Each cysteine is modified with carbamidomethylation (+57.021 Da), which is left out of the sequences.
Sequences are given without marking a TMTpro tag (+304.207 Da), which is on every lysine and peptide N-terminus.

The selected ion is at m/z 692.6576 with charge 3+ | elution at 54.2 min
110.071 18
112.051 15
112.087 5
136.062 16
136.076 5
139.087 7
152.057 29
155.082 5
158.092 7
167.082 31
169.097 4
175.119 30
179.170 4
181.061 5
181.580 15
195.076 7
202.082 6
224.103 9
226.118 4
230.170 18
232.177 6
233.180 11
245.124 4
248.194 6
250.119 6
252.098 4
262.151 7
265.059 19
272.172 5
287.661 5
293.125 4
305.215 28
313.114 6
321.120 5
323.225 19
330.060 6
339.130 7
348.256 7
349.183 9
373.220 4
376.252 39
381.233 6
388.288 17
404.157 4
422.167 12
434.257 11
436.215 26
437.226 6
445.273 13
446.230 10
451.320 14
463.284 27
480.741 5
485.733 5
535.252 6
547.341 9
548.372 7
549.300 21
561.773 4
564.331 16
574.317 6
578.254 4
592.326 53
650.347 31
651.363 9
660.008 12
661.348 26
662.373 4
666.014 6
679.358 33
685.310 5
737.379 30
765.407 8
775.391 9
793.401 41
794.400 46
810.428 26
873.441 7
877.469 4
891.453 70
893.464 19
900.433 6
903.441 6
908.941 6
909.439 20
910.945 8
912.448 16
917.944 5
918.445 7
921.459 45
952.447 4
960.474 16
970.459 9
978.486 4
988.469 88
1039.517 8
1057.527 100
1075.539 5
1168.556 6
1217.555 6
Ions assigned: 175.119 [y1 +R]; 262.151 [y2 +S]; 349.183 [y3 +S]; 436.215 [y4 +S]; 549.300 [y5 +L]; 650.347 [y6 +T]; 737.379 [y7 +S]; 794.400 [y8 +G]; 891.453 [y9 +P]; 446.230 [y9++]; 578.254 [y11++ +PS[Phospho]]; 376.252 [b1 +A]; 463.284 [b2 +S]; 592.326 [b3 +E]; 679.358 [b4 +S]; 793.401 [b5 +N]; 921.459 [b6 +Q]; 158.092 [y1-NH3]; 245.124 [y2-NH3]; 873.441 [y9-H2O]; 437.226 [y9-H2O++]; 960.474 [y10-H3PO4]; 480.741 [y10-H3PO4++]; 1057.527 [y11-H3PO4]; 445.273 [b2-H2O]; 574.317 [b3-H2O]; 661.348 [b4-H2O]; 775.391 [b5-H2O]; 903.441 [b6-H2O]; 348.256 [a1]; 564.331 [a3]; 651.363 [a4]; 765.407 [a5]; 893.464 [a6]; 155.082 [int(PG)]; 202.082 [int(SN)]; 226.118 [int(QP)]; 265.059 [int(PS[Phospho])]; 112.087 [imm. R-NH3]; 305.215 [cleaved tag]
Match: ASESNQPS[Phospho]PGSTLSSSR 99%
Modifications: phosphorylation on S8 | Formula: C74[13C]7H136N23[15N]2O36P | Calculated mass: 2074.9493 Da | Precursor error: +0.8 ppm | Intensity explained: 58% | Bonds covered: 15 of 16 | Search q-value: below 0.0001 | Neutral mass: 2074.951 Da

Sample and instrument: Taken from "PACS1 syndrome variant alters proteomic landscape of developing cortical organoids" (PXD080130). In terms of species, the sample is from Homo sapiens. Sample conditions: material: cortical organoids. Digested with trypsin. Fragmentation by HCD; spectra measured on Orbitrap Fusion Lumos.